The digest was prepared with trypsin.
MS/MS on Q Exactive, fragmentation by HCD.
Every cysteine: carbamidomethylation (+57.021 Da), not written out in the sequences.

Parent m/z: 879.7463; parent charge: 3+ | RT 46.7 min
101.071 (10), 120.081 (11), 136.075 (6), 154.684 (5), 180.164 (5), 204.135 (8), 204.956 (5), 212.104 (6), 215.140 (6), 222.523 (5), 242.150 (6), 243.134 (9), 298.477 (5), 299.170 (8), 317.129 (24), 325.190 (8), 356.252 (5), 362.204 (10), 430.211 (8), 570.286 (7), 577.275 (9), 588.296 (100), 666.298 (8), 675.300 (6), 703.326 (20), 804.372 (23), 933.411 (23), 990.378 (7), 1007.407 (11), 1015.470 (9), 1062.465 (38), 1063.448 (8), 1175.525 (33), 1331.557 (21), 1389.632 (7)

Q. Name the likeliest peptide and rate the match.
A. MGQLFDDAELQTLIEETDPEGTGK
How sure: almost certain
Next best: none

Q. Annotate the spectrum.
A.
101.071	imm. Q
120.081	imm. F
204.135	y2
215.140	int. TL
242.150	int. QL
243.134	int. EL
299.170	int. GQL
317.129	b3
362.204	y4
430.211	b4
570.286	y6-H2O
577.275	b5
588.296	y6
703.326	y7
804.372	y8
933.411	y9
990.378	b9-NH3
1007.407	b9
1062.465	y10
1175.525	y11

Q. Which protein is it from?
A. Putative Per a 6 isoallergen (A0A2P0XIY8), residues 38 to 61.

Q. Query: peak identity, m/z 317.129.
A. m/z 317.129: b3, the first 3 residues (MGQ), charge 1+.

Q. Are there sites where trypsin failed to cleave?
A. No missed cleavages.